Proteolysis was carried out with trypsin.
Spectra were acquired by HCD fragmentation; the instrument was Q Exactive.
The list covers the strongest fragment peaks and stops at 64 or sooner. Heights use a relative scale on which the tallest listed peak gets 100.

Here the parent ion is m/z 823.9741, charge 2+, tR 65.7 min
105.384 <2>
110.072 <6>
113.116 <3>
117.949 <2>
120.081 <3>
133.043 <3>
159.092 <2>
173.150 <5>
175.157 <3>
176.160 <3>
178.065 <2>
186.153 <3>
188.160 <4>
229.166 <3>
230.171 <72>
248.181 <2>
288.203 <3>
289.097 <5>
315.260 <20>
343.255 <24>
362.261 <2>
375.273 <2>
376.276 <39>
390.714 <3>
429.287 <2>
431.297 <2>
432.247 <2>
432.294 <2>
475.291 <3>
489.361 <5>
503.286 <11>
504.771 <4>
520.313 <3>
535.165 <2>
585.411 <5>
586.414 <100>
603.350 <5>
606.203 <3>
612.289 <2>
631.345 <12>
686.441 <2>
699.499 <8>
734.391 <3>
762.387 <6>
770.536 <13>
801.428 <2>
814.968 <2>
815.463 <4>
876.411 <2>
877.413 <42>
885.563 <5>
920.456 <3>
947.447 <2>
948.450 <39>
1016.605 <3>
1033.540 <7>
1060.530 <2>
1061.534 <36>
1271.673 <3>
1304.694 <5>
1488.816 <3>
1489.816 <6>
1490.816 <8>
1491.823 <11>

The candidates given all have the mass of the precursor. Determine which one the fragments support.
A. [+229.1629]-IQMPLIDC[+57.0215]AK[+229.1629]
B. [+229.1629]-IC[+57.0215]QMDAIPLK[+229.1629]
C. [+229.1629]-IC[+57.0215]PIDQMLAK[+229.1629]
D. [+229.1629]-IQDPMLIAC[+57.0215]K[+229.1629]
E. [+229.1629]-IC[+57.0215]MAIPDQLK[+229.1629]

Option B.

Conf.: high
Peak annotations: 133.04 (imm(C(cam))), 230.17 (intact tag), 289.10 (int C[+57.0215]Q), 315.26 (a1), 343.26 (b1), 376.28 (y1), 475.29 (a2), 489.36 (y2), 503.29 (b2), 535.17 (int C[+57.0215]QMD), 586.41 (y3), 603.35 (a3), 631.35 (b3), 699.50 (y4), 734.39 (a4), 762.39 (b4), 770.54 (y5), 814.97 (precursor-H2O++), 815.46 (precursor-NH3++), 877.41 (b5), 885.56 (y6), 920.46 (a6), 948.45 (b6), 1016.61 (y7), 1033.54 (a7), 1061.53 (b7), 1271.67 (b9), 1304.69 (y9)